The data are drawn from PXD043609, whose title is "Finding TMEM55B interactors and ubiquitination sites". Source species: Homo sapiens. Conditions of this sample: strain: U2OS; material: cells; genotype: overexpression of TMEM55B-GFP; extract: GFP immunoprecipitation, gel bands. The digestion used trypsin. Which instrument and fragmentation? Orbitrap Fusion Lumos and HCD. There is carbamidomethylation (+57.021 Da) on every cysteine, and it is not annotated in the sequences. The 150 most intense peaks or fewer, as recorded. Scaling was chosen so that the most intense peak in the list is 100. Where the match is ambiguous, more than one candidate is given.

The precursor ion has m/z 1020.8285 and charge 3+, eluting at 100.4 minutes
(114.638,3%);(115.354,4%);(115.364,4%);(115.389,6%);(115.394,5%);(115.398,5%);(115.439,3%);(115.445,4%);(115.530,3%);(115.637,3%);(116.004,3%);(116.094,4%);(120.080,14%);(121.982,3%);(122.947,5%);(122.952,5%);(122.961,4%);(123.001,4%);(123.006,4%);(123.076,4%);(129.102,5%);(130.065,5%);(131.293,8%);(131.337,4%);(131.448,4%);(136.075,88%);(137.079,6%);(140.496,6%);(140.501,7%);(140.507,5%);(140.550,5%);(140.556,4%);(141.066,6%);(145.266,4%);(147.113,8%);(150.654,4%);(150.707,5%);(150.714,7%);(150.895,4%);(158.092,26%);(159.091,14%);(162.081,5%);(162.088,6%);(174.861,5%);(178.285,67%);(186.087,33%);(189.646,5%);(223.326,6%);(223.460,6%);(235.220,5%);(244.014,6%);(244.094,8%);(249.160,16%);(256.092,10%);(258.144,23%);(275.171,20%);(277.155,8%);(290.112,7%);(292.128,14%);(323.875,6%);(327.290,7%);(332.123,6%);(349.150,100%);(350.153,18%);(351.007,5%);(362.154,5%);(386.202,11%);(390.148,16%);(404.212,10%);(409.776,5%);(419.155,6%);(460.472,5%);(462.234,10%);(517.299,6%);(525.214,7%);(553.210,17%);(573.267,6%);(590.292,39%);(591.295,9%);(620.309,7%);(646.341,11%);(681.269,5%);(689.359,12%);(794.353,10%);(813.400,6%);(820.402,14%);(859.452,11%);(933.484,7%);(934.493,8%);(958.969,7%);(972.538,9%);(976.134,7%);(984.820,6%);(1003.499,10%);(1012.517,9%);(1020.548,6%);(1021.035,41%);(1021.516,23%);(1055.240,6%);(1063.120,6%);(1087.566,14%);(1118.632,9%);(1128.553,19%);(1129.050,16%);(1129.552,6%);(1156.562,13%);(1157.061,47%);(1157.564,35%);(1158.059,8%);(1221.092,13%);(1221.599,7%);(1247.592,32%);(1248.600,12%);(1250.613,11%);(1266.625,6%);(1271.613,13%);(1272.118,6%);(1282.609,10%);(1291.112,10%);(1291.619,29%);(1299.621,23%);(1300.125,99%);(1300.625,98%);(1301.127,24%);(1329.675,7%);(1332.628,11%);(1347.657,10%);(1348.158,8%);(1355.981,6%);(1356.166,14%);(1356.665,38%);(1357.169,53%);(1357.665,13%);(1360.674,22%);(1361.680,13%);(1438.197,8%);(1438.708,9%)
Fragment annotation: 147.113 y1 +K, 275.171 y2 +Q, 404.212 y3 +E, 590.292 y4 +W, 689.359 y5 +V, 820.402 y6 +M, 933.484 y7 +L, 1266.625 y9 +FW, 958.969 y14++, 1128.553 y17++ +PLE, 1157.061 y18++ +G, 1221.092 y19++ +Q, 1271.613 y20++ +T, 1300.125 y21++ +G, 1356.665 y22++ +I, 1438.197 y23++ +Y, 186.087 b2 +NA, 349.150 b3 +Y, 462.234 b4 +I, 620.309 b6 +GT, 129.102 y1-H2O, 258.144 y2-NH3, 386.202 y3-H2O, 573.267 y4-NH3, 1291.112 y21-H2O++, 1291.619 y21-NH3++, 1347.657 y22-H2O++, 332.123 b3-NH3, 158.092 a2, 249.160 int. YI-CO, 277.155 int. YI, 120.080 imm. F, 136.075 imm. Y, 159.091 imm. W, 137.079 imm. Y iso1, 350.153 b3 iso1, 591.295 y4 iso1, 934.493 y7 iso1, 1129.050 y17++ iso1, 1129.552 y17++ iso2, 1157.564 y18++ iso1, 1158.059 y18++ iso2, 1221.599 y19++ iso1, 1272.118 y20++ iso1, 1300.625 y21++ iso1, 1301.127 y21++ iso2, 1348.158 y22-H2O++ iso1, 1357.169 y22++ iso1, 1357.665 y22++ iso2, 1438.708 y23++ iso1
Match: NAYIGTQGPLEN(deam)TYRDFWLMVWEQK [fairly confident, 90%]
Modified residues: deamidation on N12
Calculated mass: 3059.4487 Da
Precursor mass error: +4.9 ppm
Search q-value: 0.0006
Protein match: Tyrosine-protein phosphatase non-receptor type 9 (PTPN9, P43378)
Species: Homo sapiens